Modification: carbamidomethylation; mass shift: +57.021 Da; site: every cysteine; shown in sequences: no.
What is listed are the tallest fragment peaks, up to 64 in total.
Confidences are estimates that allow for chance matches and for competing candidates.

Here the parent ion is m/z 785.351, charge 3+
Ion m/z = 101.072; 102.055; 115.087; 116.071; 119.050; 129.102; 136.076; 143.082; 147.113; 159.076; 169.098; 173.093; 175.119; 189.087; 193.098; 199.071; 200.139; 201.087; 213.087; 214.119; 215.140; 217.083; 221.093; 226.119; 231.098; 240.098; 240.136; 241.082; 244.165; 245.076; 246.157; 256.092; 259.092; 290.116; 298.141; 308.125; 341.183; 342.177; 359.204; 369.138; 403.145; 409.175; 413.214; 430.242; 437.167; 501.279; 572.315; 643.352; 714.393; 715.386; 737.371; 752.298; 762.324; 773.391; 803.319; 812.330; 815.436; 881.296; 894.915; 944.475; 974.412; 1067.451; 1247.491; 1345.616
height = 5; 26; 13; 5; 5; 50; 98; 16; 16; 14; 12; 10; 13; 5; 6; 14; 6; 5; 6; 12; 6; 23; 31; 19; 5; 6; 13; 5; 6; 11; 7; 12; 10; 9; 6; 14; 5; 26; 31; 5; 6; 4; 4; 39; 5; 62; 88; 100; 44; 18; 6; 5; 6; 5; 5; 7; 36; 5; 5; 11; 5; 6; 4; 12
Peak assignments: 643.352 (y7) | 136.076 (imm. Y) | 572.315 (y6) | 501.279 (y5) | 714.393 (y8) | 430.242 (y4) | 815.436 (y9) | 221.093 (b2) | 359.204 (y3) | 102.055 (imm. E) | 342.177 (y3-NH3) | 217.083 (int(SE)) | 143.082 (int(AA)) | 308.125 (b3) | 199.071 (int(SE-H2O)) | 115.087 (int(AA-CO)) | 240.136 (int(AAP)) | 175.119 (y1) | 169.098 (int(AP)) | 214.119 (int(AAA)) | 944.475 (y10) | 245.076 (int(ED)) | 259.092 (int(EE)) | 173.093 (int(TA)) | 290.116 (b3-H2O) | 193.098 (a2) | 403.145 (int(GSEE)) | 200.139 (int(AK)) | 737.371 (y16 2+) | 213.087 (int(ET-H2O)) | 201.087 (int(EA)) | 241.082 (int(EE-H2O)) | 894.915 (y19 2+) | 231.098 (int(ET)) | 189.087 (int(SE-CO)) | 437.167 (b4) | 409.175 (a4) | 413.214 (y4-NH3)
Candidates, best first:
1. YGSEEDEAKGAGSEETAAAAAPSR | very strong, 99%
Molecular formula: C95H148N28O42
Intensity explained: 78%
Species: Homo sapiens
Stretches of unproven order: Y1-G2, D6-A8, K9-E14, P22-S23

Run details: The sample under study is from Homo sapiens. Sample details: run type: fraction series; material: post-mortem brain tissue; clinical group: dementia; fraction: ERLIC fraction 14. The experiment used HCD for fragmentation.